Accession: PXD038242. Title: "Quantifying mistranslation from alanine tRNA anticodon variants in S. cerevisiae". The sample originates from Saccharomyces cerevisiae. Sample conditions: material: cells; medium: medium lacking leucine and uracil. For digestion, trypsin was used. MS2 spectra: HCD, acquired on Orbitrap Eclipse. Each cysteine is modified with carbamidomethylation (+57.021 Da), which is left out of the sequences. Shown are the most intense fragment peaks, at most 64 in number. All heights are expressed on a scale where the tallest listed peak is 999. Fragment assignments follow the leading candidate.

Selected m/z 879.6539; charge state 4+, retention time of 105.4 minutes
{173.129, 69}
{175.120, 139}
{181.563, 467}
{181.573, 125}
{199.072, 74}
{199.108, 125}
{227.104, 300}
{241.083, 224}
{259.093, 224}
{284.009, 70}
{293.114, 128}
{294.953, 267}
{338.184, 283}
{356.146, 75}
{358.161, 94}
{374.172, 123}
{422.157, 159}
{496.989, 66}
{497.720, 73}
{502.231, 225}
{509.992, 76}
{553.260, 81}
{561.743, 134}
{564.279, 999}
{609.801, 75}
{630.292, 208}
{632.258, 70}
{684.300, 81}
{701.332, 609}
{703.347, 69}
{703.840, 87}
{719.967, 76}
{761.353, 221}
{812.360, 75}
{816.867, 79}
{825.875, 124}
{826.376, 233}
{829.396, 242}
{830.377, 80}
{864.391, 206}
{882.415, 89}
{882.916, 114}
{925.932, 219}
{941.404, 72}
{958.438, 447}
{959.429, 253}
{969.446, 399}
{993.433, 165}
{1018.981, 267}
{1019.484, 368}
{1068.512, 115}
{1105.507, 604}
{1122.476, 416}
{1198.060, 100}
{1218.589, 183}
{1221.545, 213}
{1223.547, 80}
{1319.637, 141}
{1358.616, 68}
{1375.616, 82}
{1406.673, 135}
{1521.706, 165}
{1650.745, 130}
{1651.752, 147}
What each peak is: 175.120 -> y1 +R, 338.184 -> y2 +Y, 564.279 -> y4 +PE, 701.332 -> y5 +H, 829.396 -> y6 +Q, 958.438 -> y7 +E, 1105.507 -> y8 +F, 553.260 -> y8++, 1218.589 -> y9 +L, 609.801 -> y9++, 1319.637 -> y10 +T, 1406.673 -> y11 +S, 703.840 -> y11++, 1521.706 -> y12 +D, 761.353 -> y12++, 1650.745 -> y13 +E, 825.875 -> y13++, 882.415 -> y14++ +L, 925.932 -> y15++ +S, 969.446 -> y16++ +S, 1018.981 -> y17++ +V, 1068.512 -> y18++ +V, 259.093 -> b2 +[+42.0106]-SE, 356.146 -> b3 +P, 632.258 -> b5 +EF, 1122.476 -> b9, 816.867 -> y13-H2O++, 241.083 -> b2-H2O, 941.404 -> b8-H2O, 199.108 -> internal EP-CO, 227.104 -> internal EP, 293.114 -> internal YE, 358.161 -> internal EEV, 374.172 -> internal PEF, 422.157 -> internal YEE, 502.231 -> internal PEFQ, 630.292 -> internal PEFQQ, 826.376 -> y13++ isotope, 882.916 -> y14++ isotope, 1019.484 -> y17++ isotope, 1651.752 -> y13 isotope
Top hit: [+42.0106]-SEPEFQQAYEEVVSSLEDSTLFEQHPEYR
ID confidence: 0.99
PTMs: acetylation on the N-terminus | Molecular formula: C155H223N37O57 | Monoisotopic mass: 3514.5689 Da | Share of listed intensity explained: 75% | Cleavages seen: 21 of 28 | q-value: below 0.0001 | From protein: NADP-specific glutamate dehydrogenase 1 (GDH1, P07262) | Protein positions: 2-30 | Measured neutral mass: 3514.586 Da | Order not fixed by the main ion series: S1-E2, E4-F5, Q6-Y9, P26-E27